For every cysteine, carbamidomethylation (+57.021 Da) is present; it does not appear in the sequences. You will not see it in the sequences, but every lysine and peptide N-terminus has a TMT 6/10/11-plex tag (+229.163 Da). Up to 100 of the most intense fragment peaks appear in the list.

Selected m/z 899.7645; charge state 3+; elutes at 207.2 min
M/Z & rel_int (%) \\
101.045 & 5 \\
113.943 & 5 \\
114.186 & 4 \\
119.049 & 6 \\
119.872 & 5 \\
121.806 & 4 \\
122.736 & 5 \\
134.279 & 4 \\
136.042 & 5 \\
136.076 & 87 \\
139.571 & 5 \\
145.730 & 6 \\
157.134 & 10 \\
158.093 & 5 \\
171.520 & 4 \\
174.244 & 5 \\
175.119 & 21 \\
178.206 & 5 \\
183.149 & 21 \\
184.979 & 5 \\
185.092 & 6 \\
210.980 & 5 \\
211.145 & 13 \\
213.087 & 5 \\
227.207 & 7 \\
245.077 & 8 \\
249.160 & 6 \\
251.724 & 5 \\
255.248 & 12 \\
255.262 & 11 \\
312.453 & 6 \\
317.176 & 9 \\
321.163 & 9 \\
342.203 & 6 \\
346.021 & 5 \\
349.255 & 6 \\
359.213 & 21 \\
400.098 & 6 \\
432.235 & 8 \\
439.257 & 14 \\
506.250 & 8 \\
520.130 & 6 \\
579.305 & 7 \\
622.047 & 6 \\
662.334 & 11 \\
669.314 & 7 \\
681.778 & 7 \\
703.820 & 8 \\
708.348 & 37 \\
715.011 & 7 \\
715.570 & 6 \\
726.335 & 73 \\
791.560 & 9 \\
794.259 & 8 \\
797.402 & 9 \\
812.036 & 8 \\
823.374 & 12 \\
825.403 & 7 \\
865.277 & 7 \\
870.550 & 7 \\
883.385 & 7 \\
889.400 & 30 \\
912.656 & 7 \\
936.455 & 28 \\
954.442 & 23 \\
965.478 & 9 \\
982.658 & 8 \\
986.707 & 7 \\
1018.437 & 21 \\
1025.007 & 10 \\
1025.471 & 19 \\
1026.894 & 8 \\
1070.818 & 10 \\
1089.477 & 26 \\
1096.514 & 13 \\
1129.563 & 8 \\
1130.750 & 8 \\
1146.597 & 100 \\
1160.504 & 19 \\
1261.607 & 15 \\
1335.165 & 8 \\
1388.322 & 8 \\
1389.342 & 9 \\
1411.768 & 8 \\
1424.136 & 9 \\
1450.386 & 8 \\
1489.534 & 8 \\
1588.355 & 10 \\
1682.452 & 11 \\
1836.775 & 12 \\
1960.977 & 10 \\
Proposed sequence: EM[+15.9949]YGYEAALYDPLLDEFWAR (confident)
Modified residues: oxidation on M2
Calculated mass: 2696.2671 Da
Source protein: Uncharacterized protein (MGAL_10B055462, A0A8B6GZE3)
Precursor neutral mass: 2696.272 Da
Residues whose order the peaks leave open: L9-Y10, P12-L13, W18-A19
Annotation: 136.076 imm Y | 158.093 y1-NH3 | 175.119 y1 | 183.149 int. PL-CO | 185.092 int. DP-CO | 211.145 int. PL | 213.087 int. DP | 245.077 int. DE | 342.203 int. LLD | 359.213 b1 | 432.235 y3 | 439.257 int. DPLL | 506.250 b2 | 579.305 y4 | 662.334 b4-CH4SO | 669.314 b3 | 708.348 y5 | 726.335 b4 | 823.374 y6 | 825.403 b5-CH4SO | 889.400 b5 | 936.455 y7 | 954.442 b6-CH4SO | 1018.437 b6 | 1089.477 b7 | 1096.514 y18^2 | 1129.563 y9-NH3 | 1146.597 y9 | 1160.504 b8 | 1261.607 y10

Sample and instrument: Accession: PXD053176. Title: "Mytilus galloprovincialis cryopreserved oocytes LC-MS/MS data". The sample under study is from Mytilus galloprovincialis. Recorded for this sample: material: oocytes; multiplexed conditions: seawater control, DMSO 1.5 M, ethylene glycol 1.5 M, each cryoprotectant with flash freezing or monitored slow freezing; fraction: 4. Peptides were generated by digestion with trypsin. Instrument for these spectra: LTQ Orbitrap Elite.